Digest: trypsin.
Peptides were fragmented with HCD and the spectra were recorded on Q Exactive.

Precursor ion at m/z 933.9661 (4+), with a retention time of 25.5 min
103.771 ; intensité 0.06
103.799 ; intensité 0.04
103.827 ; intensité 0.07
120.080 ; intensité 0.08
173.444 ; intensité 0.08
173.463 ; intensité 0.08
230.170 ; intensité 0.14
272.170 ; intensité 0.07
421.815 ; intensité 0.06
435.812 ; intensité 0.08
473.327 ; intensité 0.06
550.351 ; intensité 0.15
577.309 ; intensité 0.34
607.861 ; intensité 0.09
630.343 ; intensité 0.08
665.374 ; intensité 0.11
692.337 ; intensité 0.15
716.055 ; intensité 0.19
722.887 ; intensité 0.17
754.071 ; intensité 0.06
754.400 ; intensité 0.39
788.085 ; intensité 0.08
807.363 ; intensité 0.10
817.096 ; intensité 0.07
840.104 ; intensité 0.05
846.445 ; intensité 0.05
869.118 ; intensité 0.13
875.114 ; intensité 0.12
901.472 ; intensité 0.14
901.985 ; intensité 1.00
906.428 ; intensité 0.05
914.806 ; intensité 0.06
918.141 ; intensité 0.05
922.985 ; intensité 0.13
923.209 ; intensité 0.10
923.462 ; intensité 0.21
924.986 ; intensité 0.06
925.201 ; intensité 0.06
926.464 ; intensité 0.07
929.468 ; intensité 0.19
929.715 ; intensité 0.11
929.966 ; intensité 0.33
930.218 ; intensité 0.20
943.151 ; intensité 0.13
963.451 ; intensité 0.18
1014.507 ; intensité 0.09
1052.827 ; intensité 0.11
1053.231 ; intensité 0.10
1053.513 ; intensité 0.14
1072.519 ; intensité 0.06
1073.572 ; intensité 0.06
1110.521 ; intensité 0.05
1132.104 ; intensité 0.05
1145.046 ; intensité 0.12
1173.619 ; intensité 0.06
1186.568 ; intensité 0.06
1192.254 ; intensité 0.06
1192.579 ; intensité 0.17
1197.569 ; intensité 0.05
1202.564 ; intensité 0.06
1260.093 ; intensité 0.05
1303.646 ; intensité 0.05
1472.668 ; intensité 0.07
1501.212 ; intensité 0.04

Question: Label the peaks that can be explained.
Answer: {"120.08": "Imm-F", "230.17": "tag ion", "272.17": "y2", "435.81": "b4^2+", "550.35": "b7^2+", "577.31": "y5", "607.86": "b8^2+", "665.37": "b9^2+", "692.34": "y6", "716.06": "b14^3+", "722.89": "b10^2+", "754.40": "b15^3+", "788.09": "b16^3+", "807.36": "y7", "817.10": "b17^3+", "875.11": "b19^3+", "906.43": "y8", "929.47": "prec-H2O^4+", "929.72": "prec-NH3^4+", "929.97": "prec-NH3^4+ M+1", "930.22": "prec-NH3^4+ M+2", "943.15": "b21^3+", "963.45": "y9", "1014.51": "b23^3+", "1073.57": "b14^2+", "1110.52": "y10", "1145.05": "y19^2+", "1197.57": "y11", "1202.56": "y20^2+", "1303.65": "b19-NH3^2+", "1472.67": "y14"}

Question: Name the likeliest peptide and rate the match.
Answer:
1) [TMT6plex]-K[TMT6plex]LGLGGDDDDTK[TMT6plex]QDDTSSSFGVDDGFTPR [very strong, 99%]

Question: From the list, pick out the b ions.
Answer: b4, b7, b8, b9, b10, b14, b15, b16, b17, b19, b21 and b23.

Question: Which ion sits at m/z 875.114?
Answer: You are looking at b19^3+ at m/z 875.114, which corresponds to the first 19 residues (KLGLGGDDDDTKQDDTSSS), charge 3+.

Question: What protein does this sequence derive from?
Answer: Probable methyltransferase PMT3 (At4g14360, Q93YV7), residues 46 to 74.